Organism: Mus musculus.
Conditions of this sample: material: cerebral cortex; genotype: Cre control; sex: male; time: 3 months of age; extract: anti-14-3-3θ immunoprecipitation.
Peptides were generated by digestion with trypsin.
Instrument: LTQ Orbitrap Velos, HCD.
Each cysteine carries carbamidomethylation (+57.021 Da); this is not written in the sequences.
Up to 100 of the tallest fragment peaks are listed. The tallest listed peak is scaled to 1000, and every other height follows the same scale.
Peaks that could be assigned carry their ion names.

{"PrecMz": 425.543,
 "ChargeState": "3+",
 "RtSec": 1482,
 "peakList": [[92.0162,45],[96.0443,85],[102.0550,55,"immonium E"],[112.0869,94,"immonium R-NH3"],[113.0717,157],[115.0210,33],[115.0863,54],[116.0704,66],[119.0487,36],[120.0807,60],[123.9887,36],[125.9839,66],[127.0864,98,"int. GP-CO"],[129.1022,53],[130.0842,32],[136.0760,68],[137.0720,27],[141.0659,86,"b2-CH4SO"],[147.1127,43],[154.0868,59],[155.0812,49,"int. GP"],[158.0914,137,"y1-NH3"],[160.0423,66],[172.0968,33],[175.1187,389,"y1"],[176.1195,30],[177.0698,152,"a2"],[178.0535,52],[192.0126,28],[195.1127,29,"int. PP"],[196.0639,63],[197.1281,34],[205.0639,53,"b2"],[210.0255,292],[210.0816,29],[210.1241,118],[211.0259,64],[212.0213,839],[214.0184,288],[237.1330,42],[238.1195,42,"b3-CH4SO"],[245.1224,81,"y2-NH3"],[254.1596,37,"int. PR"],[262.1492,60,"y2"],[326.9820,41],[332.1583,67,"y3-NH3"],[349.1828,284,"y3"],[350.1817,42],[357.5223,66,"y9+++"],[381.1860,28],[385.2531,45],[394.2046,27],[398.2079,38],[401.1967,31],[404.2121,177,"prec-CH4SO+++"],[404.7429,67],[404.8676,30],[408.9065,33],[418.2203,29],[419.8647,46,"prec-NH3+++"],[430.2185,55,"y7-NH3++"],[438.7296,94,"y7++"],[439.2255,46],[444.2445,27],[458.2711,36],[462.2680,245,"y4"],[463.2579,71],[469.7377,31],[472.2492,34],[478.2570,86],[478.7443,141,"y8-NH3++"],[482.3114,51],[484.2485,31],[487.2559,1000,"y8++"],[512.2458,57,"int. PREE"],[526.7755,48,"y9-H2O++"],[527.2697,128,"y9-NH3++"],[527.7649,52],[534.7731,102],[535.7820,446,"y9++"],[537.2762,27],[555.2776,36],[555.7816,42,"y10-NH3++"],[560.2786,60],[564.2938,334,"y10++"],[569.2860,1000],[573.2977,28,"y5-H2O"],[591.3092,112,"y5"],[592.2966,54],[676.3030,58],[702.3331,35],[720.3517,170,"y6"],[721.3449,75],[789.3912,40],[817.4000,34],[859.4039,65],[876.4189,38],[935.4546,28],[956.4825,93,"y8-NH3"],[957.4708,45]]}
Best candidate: M(+15.99)GPPREELSSR (confident, 99%)
Modified residues: oxidation on M1; Formula: C51H87N17O19S; Share of listed intensity explained: 48%; Cleavages seen: 10 of 10; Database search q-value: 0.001; Observed mass: 1273.607 Da; Specificity: one end was not made by the enzyme; Stretches of unproven order: none